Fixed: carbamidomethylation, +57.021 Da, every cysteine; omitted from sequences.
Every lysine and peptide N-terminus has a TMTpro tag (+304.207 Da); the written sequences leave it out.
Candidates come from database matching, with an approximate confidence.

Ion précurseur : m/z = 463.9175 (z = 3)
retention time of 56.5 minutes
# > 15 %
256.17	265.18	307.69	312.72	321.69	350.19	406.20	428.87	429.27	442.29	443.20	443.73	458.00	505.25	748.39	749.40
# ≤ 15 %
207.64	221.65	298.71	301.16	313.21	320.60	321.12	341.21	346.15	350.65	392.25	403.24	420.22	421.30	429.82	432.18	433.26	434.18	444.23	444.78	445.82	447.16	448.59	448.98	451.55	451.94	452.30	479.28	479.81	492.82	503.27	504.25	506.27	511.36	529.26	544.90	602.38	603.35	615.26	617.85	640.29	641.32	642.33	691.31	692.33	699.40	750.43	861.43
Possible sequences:
#1 HSLGWVCAR (prob. 99%)
Calculated mass: 1388.7308 Da; Error: -0.1 ppm; Share of listed intensity explained: 48%; Bond coverage: 6 of 8; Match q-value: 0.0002; Taxon: Streptomyces formicae; Neutral mass: 1388.731 Da
Marked peaks:
| m/z | ion |
|---|---|
| 406.20 | y3 |
| 505.25 | y4 |
| 691.31 | y5 |
| 346.15 | y5^2+ |
| 748.39 | y6 |
| 861.43 | y7 |
| 442.29 | b1 |
| 221.65 | b1^2+ |
| 529.26 | b2 |
| 265.18 | b2^2+ |
| 321.69 | b3^2+ |
| 699.40 | b4 |
| 350.19 | b4^2+ |
| 443.20 | b5^2+ |
| 492.82 | b6^2+ |
| 511.36 | b2-H2O |
| 458.00 | parent-H2O^3+ |
| 506.27 | y4 isotope |
| 692.33 | y5 isotope |
| 749.40 | y6 isotope |

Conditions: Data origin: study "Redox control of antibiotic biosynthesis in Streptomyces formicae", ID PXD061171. The sample derives from Streptomyces formicae. Recorded for this sample: material: whole-cell biomass; medium: SFM agar; time: 5 days growth. Peptides were produced with trypsin as the protease. Instrument: Orbitrap Eclipse; fragmentation: CID. Low-resolution MS/MS; allow 0.5 m/z on fragment masses.